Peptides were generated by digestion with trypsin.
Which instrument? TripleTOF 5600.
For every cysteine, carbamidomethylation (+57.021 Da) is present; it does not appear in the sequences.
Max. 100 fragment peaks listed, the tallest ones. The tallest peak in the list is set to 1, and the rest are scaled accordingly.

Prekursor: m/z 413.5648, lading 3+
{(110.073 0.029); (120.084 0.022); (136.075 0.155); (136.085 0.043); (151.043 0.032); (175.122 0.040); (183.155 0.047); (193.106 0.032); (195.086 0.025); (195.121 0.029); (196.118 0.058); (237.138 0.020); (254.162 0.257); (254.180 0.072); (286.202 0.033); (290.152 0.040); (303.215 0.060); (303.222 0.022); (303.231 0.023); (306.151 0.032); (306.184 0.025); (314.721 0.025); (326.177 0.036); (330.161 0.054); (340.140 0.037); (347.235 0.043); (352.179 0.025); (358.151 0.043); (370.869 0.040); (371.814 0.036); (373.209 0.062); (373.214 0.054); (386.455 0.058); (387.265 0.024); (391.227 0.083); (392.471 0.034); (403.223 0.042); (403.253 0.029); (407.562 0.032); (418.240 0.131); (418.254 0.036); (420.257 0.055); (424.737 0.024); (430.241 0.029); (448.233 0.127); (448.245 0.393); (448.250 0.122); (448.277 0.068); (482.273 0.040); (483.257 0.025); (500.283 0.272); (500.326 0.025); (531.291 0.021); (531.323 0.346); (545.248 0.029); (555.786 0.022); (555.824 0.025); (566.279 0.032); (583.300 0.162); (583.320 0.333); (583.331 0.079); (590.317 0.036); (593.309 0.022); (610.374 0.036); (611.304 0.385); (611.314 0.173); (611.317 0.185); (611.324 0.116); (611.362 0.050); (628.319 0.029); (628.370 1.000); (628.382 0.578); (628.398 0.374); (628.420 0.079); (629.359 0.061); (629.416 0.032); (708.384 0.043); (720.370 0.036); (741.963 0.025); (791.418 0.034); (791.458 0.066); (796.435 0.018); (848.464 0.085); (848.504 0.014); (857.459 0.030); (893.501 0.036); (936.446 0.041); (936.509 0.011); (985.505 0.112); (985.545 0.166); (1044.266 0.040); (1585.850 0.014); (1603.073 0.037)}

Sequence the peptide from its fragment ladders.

The precursor at m/z 413.5648, charge 3+, has a neutral mass of 1237.673 Da.

y series, reading in from the C-terminus, initial value water plus a proton (19.018):
y2 303.215: +284.197 = a gap that could be K + R
y3 418.240: +115.025 = D
y4 531.323: +113.083 = L/I
y5 628.382: +97.059 = P
y7 848.464: +220.082 = a gap that could be G + Y
y8 985.505: +137.041 = H
Between the last y ion and the whole peptide (MH+): 253.17 = an open gap

Take a proton (1.007) as the start and read the b series from the N-terminus:
b2 254.162: +253.155 = a gap that could be P + R
b3 391.227: +137.065 = H
b4 448.245: +57.018 = G
b5 611.304: +163.059 = Y

Sequence with mass gaps: [gap 253.155]HGYPLD[gap 284.197]. L is written for L/I.

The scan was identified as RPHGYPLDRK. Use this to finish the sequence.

253.155 = RP (calculated 253.154)
284.197 = RK (calculated 284.196)
The whole peptide comes to 1237.668 Da, against 1237.673 measured.

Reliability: high, 99%
Labelled peaks:
y(5)	628.382
b(4)	448.245
b(5)	611.304
y(4)	531.323
b(2)	254.162
imm(Y)	136.075
y(3)	418.240
y(8)	985.505
y(7)	848.464
b(3)	391.227
b(3)-H2O	373.209
y(2)	303.215
y(5)-NH3	611.362
int(HGY)	358.151
int(PLDR)	482.273
y(5)-H2O	610.374
b(5) 2+	306.151
parent-H2O 3+	407.562
imm(H)	110.073
y(5)-NH3 2+	306.184
y(7) 2+	424.737
b(2)-NH3	237.138